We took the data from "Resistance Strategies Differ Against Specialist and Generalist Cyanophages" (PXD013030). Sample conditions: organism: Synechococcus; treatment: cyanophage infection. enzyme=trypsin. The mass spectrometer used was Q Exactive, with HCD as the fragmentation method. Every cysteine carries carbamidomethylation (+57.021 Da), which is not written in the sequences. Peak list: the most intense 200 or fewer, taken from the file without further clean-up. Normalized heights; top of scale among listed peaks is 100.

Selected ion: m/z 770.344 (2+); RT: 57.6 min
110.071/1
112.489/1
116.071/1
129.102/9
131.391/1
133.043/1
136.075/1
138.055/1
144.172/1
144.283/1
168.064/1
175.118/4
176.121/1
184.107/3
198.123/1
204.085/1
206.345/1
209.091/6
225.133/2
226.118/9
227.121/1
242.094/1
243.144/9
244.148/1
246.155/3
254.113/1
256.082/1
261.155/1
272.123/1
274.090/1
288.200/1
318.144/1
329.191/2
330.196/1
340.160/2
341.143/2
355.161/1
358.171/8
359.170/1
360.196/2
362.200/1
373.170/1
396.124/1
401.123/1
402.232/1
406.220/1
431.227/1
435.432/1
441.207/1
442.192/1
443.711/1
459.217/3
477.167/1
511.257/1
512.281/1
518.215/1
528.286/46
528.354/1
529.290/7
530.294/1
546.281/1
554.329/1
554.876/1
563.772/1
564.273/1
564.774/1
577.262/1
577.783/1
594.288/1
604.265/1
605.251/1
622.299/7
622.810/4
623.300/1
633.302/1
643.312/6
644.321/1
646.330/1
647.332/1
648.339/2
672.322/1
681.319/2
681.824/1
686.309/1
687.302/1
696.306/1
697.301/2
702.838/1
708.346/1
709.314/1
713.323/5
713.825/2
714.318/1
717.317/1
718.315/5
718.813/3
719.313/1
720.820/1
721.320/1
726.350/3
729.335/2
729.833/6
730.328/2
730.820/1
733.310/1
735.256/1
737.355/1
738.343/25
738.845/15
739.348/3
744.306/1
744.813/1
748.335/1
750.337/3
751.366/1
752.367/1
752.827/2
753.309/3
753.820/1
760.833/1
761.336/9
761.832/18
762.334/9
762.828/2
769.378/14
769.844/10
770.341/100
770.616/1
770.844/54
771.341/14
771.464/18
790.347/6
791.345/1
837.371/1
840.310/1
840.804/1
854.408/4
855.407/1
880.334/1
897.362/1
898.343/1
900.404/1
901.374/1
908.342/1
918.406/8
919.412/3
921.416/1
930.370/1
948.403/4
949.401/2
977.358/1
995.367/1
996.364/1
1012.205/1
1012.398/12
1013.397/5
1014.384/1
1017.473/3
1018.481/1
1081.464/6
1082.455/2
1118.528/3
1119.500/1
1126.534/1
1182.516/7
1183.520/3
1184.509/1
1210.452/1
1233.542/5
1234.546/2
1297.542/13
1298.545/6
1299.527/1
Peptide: NKDTYQM[Oxidation]DPANAR [very high]
Mods: oxidation on M7 | Precursor neutral mass: 1538.673 Da | Peptide ends: one end was not made by the enzyme
Ion assignments: parent 2+ 770.34, parent 2+ isotope 770.84, y5 528.29, parent-CH4SO 2+ 738.34, parent-NH3 2+ 761.83, parent-CH4SO 2+ isotope 738.85, parent 2+ 2nd isotope 771.34, y11 1297.54, b8 1012.40, b2-NH3 226.12, parent-NH3 2+ isotope 762.33, parent-H2O 2+ 761.34, b2 243.14, b3 358.17, y8 918.41, y10 1182.52, y5 isotope 529.29, y7 790.35, y11 isotope 1298.55, y9 1081.46, y6 643.31, y11-CH4SO 1233.54, y12 2+ 713.32, b8 isotope 1013.40, b8-CH4SO 948.40, y1 175.12, y8-CH4SO 854.41, parent-CH4SO 2+ 2nd isotope 739.35, b4 459.22, b6 750.34, y10 isotope 1183.52, y2 246.16, y8 isotope 919.41, y9-CH4SO 1017.47, y7-CH4SO 726.35, y12 2+ isotope 713.83, y11-CH4SO isotope 1234.55, b3-H2O 340.16, b2-H2O 225.13, b8-CH4SO isotope 949.40, b3-NH3 341.14, y12-CH4SO 2+ 681.32, y3 360.20, b8-NH3 995.37, b5-H2O 604.27, y7 isotope 791.35, b4-NH3 442.19, y5-NH3 511.26, y8-CH4SO isotope 855.41, y8-NH3 901.37, Y immonium 136.08, y6 isotope 644.32, b3 isotope 359.17, b8-NH3 isotope 996.36, y12-CH4SO 2+ isotope 681.82, y9-CH4SO isotope 1018.48, b5-NH3 605.25, y8-H2O 900.40, y5 2nd isotope 530.29, b4-H2O 441.21, b2-NH3 isotope 227.12, b6-NH3 733.31, y1 isotope 176.12, b2 isotope 244.15